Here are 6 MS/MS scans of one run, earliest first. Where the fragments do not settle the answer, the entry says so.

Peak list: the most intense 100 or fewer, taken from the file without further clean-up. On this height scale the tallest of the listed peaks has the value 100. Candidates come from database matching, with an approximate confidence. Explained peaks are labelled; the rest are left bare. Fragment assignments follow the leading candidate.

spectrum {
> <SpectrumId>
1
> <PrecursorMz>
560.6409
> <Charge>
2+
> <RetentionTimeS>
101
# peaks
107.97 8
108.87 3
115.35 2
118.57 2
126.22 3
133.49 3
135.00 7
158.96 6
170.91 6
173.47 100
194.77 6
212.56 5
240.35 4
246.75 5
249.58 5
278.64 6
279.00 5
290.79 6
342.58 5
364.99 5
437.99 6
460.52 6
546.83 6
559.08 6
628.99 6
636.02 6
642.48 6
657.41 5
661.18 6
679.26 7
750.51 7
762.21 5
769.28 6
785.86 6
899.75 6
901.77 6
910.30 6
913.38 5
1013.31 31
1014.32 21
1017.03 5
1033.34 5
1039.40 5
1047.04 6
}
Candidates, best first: none found

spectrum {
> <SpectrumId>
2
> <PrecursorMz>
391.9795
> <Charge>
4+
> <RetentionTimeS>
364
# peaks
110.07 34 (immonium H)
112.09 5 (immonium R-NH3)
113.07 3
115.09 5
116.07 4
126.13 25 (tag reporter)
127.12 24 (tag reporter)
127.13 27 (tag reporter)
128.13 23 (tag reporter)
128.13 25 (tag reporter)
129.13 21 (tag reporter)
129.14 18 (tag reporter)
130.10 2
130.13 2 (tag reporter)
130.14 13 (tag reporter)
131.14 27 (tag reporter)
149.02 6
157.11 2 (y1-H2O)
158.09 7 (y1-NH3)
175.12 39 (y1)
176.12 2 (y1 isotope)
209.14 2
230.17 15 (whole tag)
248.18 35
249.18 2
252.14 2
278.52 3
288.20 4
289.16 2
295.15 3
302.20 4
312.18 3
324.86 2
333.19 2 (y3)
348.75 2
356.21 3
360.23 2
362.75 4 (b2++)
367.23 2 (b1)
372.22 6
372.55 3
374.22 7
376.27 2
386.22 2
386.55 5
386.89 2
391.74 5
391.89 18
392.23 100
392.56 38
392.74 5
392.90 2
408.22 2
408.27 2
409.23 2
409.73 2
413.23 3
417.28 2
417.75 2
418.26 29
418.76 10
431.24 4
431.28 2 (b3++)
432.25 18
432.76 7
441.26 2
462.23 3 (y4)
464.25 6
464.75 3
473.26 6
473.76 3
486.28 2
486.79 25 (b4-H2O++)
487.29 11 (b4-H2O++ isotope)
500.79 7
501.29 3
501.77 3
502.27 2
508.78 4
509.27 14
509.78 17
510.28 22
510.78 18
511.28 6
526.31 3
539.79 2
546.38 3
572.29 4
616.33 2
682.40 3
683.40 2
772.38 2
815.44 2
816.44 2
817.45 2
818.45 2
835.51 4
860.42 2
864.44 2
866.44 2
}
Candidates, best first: {"[TMT6plex]-HK[TMT6plex]HEIETGR": 0.65}

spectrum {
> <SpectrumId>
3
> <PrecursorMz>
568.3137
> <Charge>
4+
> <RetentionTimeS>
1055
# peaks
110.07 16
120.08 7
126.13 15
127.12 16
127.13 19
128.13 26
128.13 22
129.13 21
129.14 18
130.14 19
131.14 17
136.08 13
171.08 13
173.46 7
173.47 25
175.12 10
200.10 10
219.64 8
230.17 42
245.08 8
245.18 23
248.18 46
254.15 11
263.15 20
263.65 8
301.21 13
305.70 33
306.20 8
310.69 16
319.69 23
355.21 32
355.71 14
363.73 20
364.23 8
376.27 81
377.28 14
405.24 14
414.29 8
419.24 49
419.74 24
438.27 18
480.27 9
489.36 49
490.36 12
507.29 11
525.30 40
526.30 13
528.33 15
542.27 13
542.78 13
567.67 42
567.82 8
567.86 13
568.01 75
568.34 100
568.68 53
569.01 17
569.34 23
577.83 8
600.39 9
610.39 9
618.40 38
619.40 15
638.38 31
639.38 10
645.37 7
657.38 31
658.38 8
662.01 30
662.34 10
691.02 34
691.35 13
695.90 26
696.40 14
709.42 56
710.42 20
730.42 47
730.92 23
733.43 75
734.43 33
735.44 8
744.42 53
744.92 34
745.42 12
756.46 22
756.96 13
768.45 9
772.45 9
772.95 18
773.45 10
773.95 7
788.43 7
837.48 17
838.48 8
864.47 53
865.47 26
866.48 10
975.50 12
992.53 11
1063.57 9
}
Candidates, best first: no reliable match

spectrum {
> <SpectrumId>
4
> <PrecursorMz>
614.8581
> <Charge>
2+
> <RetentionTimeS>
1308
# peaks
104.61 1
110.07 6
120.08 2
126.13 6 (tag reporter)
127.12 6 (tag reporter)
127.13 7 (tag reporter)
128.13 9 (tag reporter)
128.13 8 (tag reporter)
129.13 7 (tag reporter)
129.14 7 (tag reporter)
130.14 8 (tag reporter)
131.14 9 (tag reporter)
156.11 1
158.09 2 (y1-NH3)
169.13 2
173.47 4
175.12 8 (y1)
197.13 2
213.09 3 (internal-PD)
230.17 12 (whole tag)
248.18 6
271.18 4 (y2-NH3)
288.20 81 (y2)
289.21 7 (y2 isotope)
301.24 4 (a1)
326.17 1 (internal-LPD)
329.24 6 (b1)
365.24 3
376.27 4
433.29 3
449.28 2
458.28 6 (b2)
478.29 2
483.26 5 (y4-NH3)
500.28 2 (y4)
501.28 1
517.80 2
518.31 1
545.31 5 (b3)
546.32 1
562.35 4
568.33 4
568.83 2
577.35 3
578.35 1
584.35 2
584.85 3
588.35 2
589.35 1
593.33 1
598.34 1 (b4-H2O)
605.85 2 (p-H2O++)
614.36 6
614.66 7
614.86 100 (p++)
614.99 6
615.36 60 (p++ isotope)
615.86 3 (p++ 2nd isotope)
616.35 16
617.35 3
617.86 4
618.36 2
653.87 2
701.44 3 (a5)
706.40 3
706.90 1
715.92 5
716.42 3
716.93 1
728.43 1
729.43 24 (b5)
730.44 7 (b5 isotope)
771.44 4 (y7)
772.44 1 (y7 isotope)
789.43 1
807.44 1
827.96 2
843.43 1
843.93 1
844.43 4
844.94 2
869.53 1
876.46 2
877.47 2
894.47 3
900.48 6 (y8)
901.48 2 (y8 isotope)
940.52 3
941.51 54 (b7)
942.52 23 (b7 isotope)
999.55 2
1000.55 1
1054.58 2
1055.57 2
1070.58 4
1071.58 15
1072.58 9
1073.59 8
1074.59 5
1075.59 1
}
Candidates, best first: {"[TMT6plex]-VESALPDLR": 0.85}

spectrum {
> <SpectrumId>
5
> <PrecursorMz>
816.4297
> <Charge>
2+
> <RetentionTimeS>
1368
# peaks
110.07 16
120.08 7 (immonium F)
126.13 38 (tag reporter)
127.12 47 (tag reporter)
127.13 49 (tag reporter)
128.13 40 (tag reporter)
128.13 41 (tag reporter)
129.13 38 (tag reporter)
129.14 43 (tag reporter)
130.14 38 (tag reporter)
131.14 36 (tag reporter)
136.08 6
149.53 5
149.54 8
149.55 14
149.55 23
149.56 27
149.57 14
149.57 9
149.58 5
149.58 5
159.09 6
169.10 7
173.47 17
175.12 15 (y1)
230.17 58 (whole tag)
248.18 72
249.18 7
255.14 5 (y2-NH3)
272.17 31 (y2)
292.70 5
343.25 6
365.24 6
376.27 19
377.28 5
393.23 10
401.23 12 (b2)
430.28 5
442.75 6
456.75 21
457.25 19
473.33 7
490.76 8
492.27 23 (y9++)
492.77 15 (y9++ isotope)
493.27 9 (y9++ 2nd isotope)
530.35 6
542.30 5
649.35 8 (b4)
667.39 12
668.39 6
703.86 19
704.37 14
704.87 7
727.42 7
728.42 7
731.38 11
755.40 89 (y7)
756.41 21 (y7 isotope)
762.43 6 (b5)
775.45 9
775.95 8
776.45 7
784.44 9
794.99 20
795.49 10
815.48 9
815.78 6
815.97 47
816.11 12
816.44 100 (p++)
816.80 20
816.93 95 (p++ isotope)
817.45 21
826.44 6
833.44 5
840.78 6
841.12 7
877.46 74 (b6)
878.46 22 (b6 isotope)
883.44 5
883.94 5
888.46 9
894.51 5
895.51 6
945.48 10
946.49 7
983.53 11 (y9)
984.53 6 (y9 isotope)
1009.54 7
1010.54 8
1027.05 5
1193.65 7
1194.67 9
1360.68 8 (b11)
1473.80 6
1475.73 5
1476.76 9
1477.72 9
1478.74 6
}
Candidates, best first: {"[TMT6plex]-GNFTIDPASVEPR": 0.80}

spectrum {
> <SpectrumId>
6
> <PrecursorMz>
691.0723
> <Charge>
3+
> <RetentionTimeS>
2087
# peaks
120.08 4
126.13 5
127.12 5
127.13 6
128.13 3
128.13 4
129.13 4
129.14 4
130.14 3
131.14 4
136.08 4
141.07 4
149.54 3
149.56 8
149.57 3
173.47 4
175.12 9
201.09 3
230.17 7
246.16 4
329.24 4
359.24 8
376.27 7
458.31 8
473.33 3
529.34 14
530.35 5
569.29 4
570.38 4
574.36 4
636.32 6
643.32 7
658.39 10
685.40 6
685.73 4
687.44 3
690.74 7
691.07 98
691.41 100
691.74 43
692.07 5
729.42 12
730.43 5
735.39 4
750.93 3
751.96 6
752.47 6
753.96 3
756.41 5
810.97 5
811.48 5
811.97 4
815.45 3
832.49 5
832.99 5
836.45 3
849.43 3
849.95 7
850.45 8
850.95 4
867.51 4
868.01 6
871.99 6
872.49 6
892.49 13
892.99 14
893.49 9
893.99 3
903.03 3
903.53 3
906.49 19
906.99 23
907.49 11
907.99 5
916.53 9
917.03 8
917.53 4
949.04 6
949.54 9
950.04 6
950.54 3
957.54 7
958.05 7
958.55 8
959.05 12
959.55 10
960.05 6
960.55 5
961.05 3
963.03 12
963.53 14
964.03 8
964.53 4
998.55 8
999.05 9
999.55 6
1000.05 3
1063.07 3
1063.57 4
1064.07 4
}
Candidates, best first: unassigned

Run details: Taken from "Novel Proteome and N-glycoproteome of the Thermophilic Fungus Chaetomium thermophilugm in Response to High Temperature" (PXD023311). organism=Thermochaetoides thermophila. Experimental condition: strain: CGMCC 3.17990; material: mycelium; medium: CCM medium; time: 3 days growth; temperature: 30, 50 and 55 °C mixed in one TMT set; fraction: 16. Digestion enzyme: trypsin. Data were collected with HCD fragmentation on Q Exactive Plus.